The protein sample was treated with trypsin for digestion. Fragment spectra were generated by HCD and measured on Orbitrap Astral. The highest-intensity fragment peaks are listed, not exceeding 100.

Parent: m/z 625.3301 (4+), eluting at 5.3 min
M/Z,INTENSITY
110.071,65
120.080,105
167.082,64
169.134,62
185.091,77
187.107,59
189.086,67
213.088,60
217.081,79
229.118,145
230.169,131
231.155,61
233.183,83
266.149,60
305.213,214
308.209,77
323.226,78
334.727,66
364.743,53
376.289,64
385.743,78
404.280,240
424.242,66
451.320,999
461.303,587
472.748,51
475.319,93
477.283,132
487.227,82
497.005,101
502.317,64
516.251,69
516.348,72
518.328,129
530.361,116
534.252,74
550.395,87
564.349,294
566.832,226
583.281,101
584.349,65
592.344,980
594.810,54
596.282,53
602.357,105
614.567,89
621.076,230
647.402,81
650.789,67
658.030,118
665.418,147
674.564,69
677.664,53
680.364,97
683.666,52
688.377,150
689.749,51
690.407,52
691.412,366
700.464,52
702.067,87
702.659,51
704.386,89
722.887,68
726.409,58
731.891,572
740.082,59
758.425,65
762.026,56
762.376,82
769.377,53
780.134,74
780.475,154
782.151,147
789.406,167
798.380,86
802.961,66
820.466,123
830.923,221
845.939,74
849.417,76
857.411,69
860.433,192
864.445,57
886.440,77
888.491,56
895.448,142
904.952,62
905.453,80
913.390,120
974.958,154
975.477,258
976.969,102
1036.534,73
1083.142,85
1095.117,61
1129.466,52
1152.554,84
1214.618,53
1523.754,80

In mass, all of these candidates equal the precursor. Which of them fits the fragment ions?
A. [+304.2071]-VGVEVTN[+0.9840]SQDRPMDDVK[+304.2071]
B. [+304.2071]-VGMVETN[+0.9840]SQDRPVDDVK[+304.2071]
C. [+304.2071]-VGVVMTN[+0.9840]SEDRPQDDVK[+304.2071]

Answer: B

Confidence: almost certain, 99%
Peak identities: 189.086 = TN[+0.9840]-CO internal, 217.081 = TN[+0.9840] internal, 229.118 = VE internal, 305.213 = intact tag, 376.289 = a1, 404.280 = b1, 451.320 = y1, 461.303 = b2, 487.227 = SQDR internal, 550.395 = y2, 564.349 = a3, 566.832 = y7++, 592.344 = b3, 621.076 = precursor-NH3++++, 647.402 = y3-H2O, 665.418 = y3, 688.377 = y9++, 691.412 = b4, 722.887 = y10-H2O++, 731.891 = y10++, 789.406 = y11++, 820.466 = b5, 830.923 = y12-H2O++, 895.448 = y13-H2O++, 974.958 = b15++, 1036.534 = b7